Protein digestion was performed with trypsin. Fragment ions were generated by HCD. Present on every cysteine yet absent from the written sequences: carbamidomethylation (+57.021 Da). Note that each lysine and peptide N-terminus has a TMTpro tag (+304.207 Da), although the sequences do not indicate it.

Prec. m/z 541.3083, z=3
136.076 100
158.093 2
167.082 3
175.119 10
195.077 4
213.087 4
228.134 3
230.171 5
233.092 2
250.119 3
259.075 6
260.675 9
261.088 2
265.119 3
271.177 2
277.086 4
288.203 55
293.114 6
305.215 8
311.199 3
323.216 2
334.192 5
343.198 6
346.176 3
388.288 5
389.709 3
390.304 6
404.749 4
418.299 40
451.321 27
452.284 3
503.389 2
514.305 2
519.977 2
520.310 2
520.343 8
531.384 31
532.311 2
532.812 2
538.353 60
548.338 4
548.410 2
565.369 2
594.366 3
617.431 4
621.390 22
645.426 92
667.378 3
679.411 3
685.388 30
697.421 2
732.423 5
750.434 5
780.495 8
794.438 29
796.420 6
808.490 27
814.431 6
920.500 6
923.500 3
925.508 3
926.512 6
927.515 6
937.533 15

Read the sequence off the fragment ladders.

The 3+ precursor ion, m/z 541.3083, has neutral mass 1620.903 Da.

With water plus a proton (19.018) as the starting point, the y ladder from the C-terminus reads:
y1 451.321: +432.303 = K(+304.21)
y2 538.353: +87.032 = S
y3 685.388: +147.035 = M(+15.99)
y4 814.431: +129.043 = E
Going from the last y ion to the whole peptide (MH+): 807.48 = a gap (residues unknown)

b series (read from the N-terminus; start 1.007, a proton):
b1 418.299: +417.292 = L/I with the terminal +304.21
b2 531.384: +113.085 = L/I
b3 645.426: +114.042 = N
b4 808.490: +163.064 = Y
b5 937.533: +129.043 = E
(MH+ - H2O) less the final b ion: 666.37 = a gap (residues unknown)

For the matched peptide, LINYEM(+15.99)SK, the calculated mass is 1620.904 Da. These steps cannot tell L from I.

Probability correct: 99%
Labelled peaks: 136.076 (imm Y), 645.426 (b3), 538.353 (y2), 418.299 (b1), 531.384 (b2), 685.388 (y3), 451.321 (y1), 808.490 (b4), 621.390 (y3-CH4SO), 937.533 (b5), 260.675 (y2-H2O^2), 520.343 (y2-H2O), 305.215 (intact tag), 780.495 (a4), 920.500 (b5-NH3), 343.198 (y3^2), 814.431 (y4), 390.304 (a1), 293.114 (int YE), 259.075 (int EM(+15.99)-H2O), 796.420 (y4-H2O), 750.434 (y4-CH4SO), 334.192 (y3-H2O^2), 617.431 (a3), 277.086 (int EM(+15.99)), 667.378 (y3-H2O), 311.199 (y3-CH4SO^2), 265.119 (int YE-CO), 228.134 (int IN), 520.310 (prec-CH4SO^3 isotope), 519.977 (prec-CH4SO^3), 503.389 (a2)